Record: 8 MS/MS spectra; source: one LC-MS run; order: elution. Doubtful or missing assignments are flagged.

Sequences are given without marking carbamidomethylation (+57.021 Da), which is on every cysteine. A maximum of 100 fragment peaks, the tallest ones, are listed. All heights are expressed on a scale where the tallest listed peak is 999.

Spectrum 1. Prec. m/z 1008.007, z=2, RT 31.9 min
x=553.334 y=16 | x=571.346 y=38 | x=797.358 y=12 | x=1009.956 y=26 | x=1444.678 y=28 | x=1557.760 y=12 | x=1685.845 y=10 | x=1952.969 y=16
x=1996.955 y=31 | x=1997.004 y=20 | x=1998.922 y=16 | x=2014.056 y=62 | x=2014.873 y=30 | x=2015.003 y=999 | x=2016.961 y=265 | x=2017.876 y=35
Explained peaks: {"2015.00": "parent", "571.35": "b5", "1444.68": "y13", "553.33": "b5-H2O", "797.36": "y7", "1557.76": "y14", "1685.85": "y15"}
Peptide: SLEKLPAQHVDTGMGFER
Match probability: 0.60

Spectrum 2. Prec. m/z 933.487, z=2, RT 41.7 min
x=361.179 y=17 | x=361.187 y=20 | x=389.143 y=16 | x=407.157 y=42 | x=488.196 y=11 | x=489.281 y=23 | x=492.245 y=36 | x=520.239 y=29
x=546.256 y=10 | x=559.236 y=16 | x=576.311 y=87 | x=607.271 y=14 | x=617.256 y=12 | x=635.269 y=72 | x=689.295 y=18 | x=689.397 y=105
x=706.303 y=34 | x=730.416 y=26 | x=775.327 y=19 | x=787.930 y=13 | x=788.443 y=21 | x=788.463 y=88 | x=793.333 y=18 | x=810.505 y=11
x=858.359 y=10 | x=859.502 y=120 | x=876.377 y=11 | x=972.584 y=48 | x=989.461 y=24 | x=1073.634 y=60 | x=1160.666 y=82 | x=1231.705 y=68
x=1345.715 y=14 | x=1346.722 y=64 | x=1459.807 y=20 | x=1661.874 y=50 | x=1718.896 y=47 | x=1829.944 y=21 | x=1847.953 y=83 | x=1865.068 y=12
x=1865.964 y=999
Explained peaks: {"1865.96": "parent", "859.50": "y8", "689.40": "y6", "788.46": "y7", "576.31": "y5", "1160.67": "y11", "635.27": "b6", "1231.71": "y12", "1346.72": "y13", "1073.63": "y10", "1661.87": "y16", "972.58": "y9", "1718.90": "y17", "407.16": "b4", "492.25": "a5", "706.30": "b7", "520.24": "b5", "730.42": "y14^2", "989.46": "b10-H2O", "489.28": "y4", "361.19": "y3", "1459.81": "y14", "775.33": "b8-H2O", "793.33": "b8", "389.14": "b4-H2O", "607.27": "a6", "787.93": "y15^2", "617.26": "b6-H2O", "876.38": "b9-H2O"}
Peptide: FGSDLDASTLAVISKGER
Match probability: 0.99
Formula: C80H132N22O29
Matched intensity: 90%
Protein match: ATP synthase subunit alpha (atpA, A0A3M7L6V7)

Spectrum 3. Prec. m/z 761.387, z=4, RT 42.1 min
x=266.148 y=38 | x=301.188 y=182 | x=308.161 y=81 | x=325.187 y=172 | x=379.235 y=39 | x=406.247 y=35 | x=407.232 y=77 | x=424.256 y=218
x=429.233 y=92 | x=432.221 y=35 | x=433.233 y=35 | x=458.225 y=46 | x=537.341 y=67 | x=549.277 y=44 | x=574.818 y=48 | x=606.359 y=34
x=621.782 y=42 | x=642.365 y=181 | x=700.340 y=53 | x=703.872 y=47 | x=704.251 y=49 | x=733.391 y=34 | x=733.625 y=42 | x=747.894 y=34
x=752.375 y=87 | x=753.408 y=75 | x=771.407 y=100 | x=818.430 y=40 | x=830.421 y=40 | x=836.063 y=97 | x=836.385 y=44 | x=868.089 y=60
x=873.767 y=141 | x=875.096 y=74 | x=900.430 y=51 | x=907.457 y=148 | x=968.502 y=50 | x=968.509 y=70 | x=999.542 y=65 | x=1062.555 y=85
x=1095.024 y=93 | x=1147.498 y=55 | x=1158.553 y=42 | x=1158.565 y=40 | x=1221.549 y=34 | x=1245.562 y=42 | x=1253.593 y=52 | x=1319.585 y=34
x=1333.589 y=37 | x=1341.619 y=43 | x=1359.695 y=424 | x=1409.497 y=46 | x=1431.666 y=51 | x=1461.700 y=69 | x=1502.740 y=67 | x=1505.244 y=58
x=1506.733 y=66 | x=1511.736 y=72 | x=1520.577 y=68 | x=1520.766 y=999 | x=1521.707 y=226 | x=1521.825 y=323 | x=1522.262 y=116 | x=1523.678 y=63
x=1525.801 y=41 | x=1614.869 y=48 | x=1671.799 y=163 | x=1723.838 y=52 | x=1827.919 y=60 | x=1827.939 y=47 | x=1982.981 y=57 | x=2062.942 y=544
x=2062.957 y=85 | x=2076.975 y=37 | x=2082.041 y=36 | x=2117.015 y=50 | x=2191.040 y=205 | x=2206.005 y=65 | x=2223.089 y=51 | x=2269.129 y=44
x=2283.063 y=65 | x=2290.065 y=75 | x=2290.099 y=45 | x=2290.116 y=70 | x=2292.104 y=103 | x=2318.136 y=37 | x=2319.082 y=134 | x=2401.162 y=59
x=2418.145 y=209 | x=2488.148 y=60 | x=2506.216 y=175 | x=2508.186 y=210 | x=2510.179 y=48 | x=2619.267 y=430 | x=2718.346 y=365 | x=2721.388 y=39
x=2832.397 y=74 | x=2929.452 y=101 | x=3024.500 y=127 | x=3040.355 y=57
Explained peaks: {"2062.94": "y19", "2619.27": "y24", "1359.70": "y12", "2718.35": "y25", "424.26": "b4", "2191.04": "y20", "301.19": "y3", "642.37": "y6", "325.19": "b3", "873.77": "y24^3", "771.41": "y7", "836.06": "y23^3", "429.23": "internal-VISE", "308.16": "b3-NH3", "407.23": "b4-NH3", "753.41": "b7", "1511.74": "b14", "537.34": "b5", "2488.15": "y23-H2O", "2401.16": "b22", "1253.59": "y23^2", "2290.10": "y21", "432.22": "y4", "406.25": "b4-H2O", "606.36": "b6-H2O"}
Peptide: NPLVISEVKPGCGCTAPDFTKEPIMPGK
Match probability: 0.90
Formula: C133H216N34O41S3
Matched intensity: 38%

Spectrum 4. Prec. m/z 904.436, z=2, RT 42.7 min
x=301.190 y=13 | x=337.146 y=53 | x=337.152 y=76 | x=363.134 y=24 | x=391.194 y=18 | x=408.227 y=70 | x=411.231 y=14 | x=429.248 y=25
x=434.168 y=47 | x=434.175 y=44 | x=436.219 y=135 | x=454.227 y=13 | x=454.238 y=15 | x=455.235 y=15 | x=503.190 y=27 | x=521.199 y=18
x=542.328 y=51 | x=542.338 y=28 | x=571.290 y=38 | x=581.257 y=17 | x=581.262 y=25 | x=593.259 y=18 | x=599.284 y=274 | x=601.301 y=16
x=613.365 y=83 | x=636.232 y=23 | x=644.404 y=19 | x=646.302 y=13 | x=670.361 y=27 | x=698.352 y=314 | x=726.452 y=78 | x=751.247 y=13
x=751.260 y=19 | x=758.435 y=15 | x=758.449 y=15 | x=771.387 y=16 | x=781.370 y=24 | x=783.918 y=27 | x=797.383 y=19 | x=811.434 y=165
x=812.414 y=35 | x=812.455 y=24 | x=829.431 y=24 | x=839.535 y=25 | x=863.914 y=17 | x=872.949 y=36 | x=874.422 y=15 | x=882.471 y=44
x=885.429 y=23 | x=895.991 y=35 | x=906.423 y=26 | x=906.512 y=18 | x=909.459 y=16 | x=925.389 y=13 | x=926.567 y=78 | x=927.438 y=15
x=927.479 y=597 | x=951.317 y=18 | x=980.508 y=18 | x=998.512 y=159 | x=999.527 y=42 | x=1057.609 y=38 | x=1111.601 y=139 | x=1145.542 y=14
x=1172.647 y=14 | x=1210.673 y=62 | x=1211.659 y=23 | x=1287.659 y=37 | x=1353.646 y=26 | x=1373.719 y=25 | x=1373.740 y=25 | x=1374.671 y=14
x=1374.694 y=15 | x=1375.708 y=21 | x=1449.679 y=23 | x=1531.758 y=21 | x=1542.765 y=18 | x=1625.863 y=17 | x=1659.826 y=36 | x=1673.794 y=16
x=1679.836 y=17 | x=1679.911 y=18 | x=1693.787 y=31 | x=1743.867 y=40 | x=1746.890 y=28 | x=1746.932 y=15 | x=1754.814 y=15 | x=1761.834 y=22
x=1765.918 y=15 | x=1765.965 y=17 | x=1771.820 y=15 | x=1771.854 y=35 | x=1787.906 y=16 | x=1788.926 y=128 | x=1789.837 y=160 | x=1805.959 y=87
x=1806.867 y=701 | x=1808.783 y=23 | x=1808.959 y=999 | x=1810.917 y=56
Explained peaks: {"613.37": "y6", "926.57": "y9", "726.45": "y7", "542.33": "y5", "434.17": "b4", "1057.61": "y10", "1287.66": "y12", "503.19": "b5-H2O", "839.54": "y8", "429.25": "y4", "363.13": "b3", "636.23": "b6", "1375.71": "y13 isotope", "751.26": "b7", "521.20": "b5", "951.32": "b9-H2O", "1542.77": "y15-NH3", "771.39": "y15-H2O^2", "1374.69": "y13", "1172.65": "y11", "301.19": "y3"}
Peptide: M[+15.9949]TNASDDMSLLAIQGPK
Match probability: 0.90
Formula: C74H126N20O28S2
Matched intensity: 11%
Protein match: Aminomethyltransferase (gcvT, A0A3M7LE30)

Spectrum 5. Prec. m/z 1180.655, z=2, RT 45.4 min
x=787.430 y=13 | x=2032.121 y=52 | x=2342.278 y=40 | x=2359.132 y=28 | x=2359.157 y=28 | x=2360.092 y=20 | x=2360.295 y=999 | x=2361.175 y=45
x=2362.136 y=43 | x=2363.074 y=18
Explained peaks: {"2360.30": "parent", "2032.12": "y21", "787.43": "y8"}
Peptide: NTLPHLSQLALGGTAVGTGLNTPK
Match probability: 0.60

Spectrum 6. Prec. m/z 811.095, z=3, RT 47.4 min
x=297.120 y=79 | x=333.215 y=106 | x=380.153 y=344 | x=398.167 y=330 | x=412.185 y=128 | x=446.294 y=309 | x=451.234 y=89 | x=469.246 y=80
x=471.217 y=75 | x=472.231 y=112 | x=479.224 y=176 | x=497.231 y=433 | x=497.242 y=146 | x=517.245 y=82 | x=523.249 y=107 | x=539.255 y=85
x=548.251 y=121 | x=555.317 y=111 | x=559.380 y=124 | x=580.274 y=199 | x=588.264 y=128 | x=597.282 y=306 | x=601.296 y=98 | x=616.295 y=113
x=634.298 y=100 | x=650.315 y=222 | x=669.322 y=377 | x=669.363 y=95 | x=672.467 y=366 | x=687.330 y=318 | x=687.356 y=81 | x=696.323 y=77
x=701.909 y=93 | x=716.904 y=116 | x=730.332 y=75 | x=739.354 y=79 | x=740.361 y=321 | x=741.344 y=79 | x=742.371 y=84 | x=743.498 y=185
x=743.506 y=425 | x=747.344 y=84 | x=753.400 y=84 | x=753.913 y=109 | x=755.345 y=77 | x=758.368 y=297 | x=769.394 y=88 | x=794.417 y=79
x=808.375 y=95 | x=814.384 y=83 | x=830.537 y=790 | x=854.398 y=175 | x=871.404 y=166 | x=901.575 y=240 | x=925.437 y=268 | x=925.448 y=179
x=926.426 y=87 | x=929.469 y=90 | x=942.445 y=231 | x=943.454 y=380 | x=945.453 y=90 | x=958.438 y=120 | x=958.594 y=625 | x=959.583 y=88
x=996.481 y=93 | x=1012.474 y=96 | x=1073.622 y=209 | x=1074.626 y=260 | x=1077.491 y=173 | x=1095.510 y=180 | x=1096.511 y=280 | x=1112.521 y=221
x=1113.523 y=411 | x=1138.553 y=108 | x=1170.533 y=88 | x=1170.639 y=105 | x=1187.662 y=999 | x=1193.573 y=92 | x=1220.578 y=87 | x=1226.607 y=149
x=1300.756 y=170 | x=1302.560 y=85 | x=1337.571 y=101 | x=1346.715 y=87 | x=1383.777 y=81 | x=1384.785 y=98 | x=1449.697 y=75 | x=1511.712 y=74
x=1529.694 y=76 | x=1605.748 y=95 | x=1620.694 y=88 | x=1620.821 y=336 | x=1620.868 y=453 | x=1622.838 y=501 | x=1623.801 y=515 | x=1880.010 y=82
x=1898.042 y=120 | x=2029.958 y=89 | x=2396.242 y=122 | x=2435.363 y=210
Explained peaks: {"1187.66": "y12", "830.54": "y8", "958.59": "y10", "497.23": "b5-H2O", "743.51": "y7", "1113.52": "b12-H2O", "943.45": "b10", "669.32": "b7-H2O", "672.47": "y6", "398.17": "b4-H2O", "740.36": "b8-H2O", "687.33": "b7", "446.29": "y4", "758.37": "b8", "925.44": "b10-H2O", "1074.63": "y11 isotope", "901.58": "y9", "1073.62": "y11", "854.40": "b9-H2O", "1300.76": "y13", "1226.61": "b13-H2O", "559.38": "y5", "616.30": "b6", "333.22": "y3", "1170.64": "y12-NH3", "1384.79": "y14-NH3", "1012.47": "b11-H2O", "926.43": "b10-NH3", "1383.78": "y14-H2O", "297.12": "b3-H2O", "741.34": "b8-NH3"}
Peptide: EQGTVTAANASTLNDGASALILVSK
Match probability: 0.99
Formula: C102H175N29O39
Matched intensity: 48%

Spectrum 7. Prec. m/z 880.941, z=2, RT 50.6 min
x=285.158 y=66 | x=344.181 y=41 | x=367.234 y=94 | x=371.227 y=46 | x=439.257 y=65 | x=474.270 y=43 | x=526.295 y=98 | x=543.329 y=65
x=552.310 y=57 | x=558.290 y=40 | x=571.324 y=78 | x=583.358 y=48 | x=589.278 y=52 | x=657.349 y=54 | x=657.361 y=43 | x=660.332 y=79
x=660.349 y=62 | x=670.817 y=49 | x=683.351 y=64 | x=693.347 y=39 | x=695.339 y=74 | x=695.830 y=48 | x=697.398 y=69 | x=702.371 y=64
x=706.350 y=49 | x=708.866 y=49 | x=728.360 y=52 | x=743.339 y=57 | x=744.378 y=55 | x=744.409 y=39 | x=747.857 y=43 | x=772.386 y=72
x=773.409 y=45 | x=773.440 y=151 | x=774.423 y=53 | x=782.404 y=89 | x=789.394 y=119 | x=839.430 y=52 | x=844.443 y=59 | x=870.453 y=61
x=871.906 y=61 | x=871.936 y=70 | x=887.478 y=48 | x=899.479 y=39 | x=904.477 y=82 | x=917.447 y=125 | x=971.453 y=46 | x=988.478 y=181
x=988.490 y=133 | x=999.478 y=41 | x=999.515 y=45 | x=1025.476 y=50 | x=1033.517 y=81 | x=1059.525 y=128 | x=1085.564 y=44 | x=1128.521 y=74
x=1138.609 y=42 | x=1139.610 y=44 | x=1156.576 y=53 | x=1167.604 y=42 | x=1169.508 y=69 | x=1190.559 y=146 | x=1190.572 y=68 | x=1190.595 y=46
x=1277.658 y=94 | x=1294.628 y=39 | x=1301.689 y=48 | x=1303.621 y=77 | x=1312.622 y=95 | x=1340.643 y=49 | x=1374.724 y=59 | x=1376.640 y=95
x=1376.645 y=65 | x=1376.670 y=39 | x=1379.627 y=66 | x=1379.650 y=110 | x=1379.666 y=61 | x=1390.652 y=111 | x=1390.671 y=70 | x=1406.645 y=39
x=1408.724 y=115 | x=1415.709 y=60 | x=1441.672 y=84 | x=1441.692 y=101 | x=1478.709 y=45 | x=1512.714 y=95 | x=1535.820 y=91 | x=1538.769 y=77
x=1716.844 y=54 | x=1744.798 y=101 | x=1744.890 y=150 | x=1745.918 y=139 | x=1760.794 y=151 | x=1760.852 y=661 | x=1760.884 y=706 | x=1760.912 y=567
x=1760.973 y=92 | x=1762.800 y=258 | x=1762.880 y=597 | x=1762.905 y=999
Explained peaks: {"988.48": "b9", "773.44": "y7", "904.48": "y8", "1033.52": "y9", "871.94": "parent-H2O^2", "439.26": "b4-H2O", "657.35": "b6", "839.43": "b8-H2O", "344.18": "b3"}
Peptide: EITLAEAEMPGLM[+15.9949]AIR
Match probability: 0.90
Formula: C75H129N19O25S2
Matched intensity: 7%
Protein match: Adenosylhomocysteinase (ahcY, A0A3M7TG64)

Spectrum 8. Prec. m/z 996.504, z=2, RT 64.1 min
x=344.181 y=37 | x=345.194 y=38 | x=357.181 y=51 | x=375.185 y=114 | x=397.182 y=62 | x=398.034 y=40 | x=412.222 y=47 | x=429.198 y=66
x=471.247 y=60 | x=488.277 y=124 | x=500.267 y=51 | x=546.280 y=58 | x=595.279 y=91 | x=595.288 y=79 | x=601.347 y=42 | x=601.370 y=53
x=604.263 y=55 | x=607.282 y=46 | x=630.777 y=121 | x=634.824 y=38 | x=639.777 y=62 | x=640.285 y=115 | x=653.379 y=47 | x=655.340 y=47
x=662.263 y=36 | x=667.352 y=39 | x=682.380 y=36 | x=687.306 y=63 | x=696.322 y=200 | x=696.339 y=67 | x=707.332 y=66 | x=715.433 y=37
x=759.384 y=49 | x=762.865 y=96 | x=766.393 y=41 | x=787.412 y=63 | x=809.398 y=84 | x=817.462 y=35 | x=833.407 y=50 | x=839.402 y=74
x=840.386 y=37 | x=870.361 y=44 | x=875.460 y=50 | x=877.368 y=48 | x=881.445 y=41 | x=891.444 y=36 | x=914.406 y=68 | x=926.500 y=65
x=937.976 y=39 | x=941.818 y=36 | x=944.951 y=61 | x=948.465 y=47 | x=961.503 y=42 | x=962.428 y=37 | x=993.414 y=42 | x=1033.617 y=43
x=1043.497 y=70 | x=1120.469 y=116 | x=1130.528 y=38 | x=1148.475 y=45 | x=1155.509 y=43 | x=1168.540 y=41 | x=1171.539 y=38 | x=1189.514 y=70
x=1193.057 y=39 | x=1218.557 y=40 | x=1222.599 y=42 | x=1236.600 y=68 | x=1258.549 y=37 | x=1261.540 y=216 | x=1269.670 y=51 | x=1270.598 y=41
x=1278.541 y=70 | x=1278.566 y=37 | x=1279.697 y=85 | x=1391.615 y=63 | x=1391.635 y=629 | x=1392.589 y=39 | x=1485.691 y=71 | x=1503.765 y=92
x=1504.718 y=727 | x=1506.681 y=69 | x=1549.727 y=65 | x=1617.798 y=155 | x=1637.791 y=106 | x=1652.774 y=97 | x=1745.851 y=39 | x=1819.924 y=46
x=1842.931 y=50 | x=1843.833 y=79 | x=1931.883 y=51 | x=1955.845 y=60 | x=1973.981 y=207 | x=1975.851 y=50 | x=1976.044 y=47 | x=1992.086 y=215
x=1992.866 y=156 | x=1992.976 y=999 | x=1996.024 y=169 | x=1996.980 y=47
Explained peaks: {"1504.72": "b17", "1391.64": "b16", "1261.54": "b15-NH3", "1617.80": "b18", "488.28": "y4", "1120.47": "b13", "375.19": "y3", "1843.83": "b20-NH3", "1189.51": "b14-H2O", "1278.54": "b15", "707.33": "b7", "471.25": "y4-NH3", "357.18": "y3-H2O", "601.35": "y5"}
Peptide: YGAAAICNGGGGASAIIIENI
Match probability: 0.90
Formula: C85H138N24O29S
Matched intensity: 29%

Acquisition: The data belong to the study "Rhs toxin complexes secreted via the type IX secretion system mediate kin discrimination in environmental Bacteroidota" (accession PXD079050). The sample was obtained from Chryseobacterium nematophagum. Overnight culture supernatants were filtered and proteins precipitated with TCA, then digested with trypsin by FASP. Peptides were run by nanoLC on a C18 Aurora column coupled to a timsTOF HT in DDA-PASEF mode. Sample details: material: culture supernatant (secreted proteins); time: overnight culture; extract: TCA precipitation. The peptides result from digestion with trypsin. MS used: timsTOF HT.